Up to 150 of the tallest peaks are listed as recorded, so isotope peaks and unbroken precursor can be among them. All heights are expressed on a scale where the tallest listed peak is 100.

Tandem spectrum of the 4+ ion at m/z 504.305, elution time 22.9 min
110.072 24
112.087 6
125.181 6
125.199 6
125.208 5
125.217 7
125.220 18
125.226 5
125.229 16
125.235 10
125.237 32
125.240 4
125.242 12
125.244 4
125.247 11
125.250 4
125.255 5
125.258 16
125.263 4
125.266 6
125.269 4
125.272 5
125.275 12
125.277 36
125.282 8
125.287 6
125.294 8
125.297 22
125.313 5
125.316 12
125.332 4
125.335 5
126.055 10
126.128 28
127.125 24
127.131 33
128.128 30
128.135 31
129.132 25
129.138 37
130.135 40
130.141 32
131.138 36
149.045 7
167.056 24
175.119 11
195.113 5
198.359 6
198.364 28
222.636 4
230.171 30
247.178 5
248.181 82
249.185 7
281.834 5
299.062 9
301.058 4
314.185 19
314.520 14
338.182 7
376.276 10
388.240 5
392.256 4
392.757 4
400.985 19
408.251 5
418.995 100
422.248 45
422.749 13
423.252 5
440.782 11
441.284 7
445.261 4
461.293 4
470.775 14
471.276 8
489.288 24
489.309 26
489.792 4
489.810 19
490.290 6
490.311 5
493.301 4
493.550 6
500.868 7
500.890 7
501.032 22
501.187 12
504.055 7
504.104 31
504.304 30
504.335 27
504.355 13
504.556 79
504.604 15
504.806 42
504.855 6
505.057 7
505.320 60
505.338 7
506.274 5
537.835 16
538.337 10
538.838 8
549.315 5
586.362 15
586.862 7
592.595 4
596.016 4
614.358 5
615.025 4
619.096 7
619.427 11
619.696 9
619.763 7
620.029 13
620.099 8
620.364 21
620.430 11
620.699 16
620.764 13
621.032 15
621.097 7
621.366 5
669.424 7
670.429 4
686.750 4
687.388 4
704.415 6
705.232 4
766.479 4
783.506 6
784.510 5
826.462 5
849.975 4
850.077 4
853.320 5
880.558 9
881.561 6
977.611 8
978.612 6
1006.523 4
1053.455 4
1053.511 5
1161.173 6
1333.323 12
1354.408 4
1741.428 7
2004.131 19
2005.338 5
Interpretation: [TMT6plex]-TGTPTRPPPPPPGK[TMT6plex]R (prob. 99%)
Modifications: a TMT 6/10/11-plex tag on the N-terminus and a TMT 6/10/11-plex tag on K14 | Molecular formula: C85[13C]8H154N24[15N]2O23 | Matched intensity: 35% | Bonds covered: 9 of 14 | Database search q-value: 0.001
Interpreted peaks:
112.09 immonium R-NH3
126.13 reporter ion
127.13 reporter ion
127.13 reporter ion
128.13 reporter ion
128.14 reporter ion
129.13 reporter ion
129.14 reporter ion
130.14 reporter ion
130.14 reporter ion
131.14 reporter ion
175.12 y1
230.17 intact tag
388.24 b2
392.26 y5^2+
392.76 y5^2+ iso1
422.25 b6^2+
422.75 b6^2+ iso1
423.25 b6^2+ iso2
440.78 y6^2+
441.28 y6^2+ iso1
461.29 a3
470.78 b7^2+
471.28 b7^2+ iso1
489.29 b3
489.31 y7^2+
489.81 y7^2+ iso1
490.31 y7^2+ iso2
504.30 p^4+
537.84 y8^2+
538.34 y8^2+ iso1
538.84 y8^2+ iso2
586.36 y9^2+
586.86 y9^2+ iso1
669.42 y4-NH3
670.43 y4-NH3 iso1
687.39 b5
766.48 y5-NH3
783.51 y5
784.51 y5 iso1
826.46 b6-NH3
880.56 y6
881.56 y6 iso1
977.61 y7
978.61 y7 iso1

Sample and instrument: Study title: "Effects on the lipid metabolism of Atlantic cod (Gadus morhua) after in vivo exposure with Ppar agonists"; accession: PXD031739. The sample comes from Gadus morhua. The sample: material: liver. The peptides come from proteins digested with trypsin. Recorded with HCD fragmentation (instrument: Q Exactive).